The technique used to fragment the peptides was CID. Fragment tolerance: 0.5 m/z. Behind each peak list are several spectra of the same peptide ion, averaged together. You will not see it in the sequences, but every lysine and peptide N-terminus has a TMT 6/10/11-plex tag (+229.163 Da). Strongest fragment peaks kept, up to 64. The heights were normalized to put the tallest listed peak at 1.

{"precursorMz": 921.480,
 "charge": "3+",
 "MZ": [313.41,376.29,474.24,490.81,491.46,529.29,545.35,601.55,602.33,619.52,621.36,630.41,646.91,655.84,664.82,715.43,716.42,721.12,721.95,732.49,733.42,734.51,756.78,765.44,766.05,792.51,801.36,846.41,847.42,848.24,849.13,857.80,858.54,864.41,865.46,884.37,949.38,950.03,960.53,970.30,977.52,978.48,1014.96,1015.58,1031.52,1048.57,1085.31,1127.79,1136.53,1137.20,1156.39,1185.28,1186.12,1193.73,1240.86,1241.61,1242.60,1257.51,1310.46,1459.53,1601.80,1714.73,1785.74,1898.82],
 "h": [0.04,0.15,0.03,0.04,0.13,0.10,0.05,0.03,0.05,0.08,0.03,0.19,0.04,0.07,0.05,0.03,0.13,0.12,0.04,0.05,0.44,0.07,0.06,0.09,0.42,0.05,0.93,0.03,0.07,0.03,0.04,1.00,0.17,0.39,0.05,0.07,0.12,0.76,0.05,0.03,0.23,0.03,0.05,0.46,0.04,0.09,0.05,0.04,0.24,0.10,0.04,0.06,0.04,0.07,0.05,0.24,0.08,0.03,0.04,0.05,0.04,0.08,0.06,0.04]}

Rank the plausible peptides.
WLTPNEDGVSMAALALMNQDK (99%)

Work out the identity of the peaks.
376.29  y1
491.46  y2
619.52  y3
733.42  y4
864.41  y5
977.52  y6
1048.57  y7
529.29  b2
630.41  b3
1241.61  b9
664.82  b10^2
766.05  b12^2
1601.80  b13
801.36  b13^2
1714.73  b14
857.80  b14^2
950.03  b16^2
1015.58  b17^2
1136.53  b19^2
474.24  y2-NH3
715.43  y4-H2O
716.42  y4-NH3
846.41  y5-H2O
847.42  y5-NH3
960.53  y6-NH3
1031.52  y7-NH3
655.84  b10-H2O^2
792.51  b13-H2O^2
849.13  b14-H2O^2
884.37  b15-H2O^2
1127.79  b19-H2O^2
1185.28  b20-H2O^2
734.51  y4+i
848.24  y5-NH3+i
865.46  y5+i
978.48  y6+i
1242.60  b9+i